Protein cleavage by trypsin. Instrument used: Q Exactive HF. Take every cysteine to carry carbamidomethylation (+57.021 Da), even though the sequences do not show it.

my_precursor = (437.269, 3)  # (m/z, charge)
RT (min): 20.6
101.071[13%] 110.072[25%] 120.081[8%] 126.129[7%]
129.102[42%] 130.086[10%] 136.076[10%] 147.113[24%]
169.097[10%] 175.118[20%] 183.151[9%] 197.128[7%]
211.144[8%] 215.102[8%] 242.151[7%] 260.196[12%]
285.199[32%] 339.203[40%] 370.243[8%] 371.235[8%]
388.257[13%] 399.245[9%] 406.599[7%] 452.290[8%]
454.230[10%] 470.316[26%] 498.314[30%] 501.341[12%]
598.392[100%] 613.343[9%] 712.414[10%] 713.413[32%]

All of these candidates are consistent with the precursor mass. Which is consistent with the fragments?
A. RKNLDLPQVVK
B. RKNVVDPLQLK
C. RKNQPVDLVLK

B, RKNVVDPLQLK. Matched b and y ions by option: 3 for A, 10 for B and 4 for C.

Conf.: 0.99
Peak annotations:
147.113 → y1
260.196 → y2
388.257 → y3
501.341 → y4
598.392 → y5
713.413 → y6
285.199 → b2
399.245 → b3
498.314 → b4
712.414 → b6
129.102 → y1-18
130.086 → y1-17
370.243 → y3-18
371.235 → y3-17
470.316 → a4
183.151 → int. PL-28
211.144 → int. PL
215.102 → int. VD
242.151 → int. LQ
339.203 → int. PLQ
454.230 → int. DPLQ
101.071 → immonium Q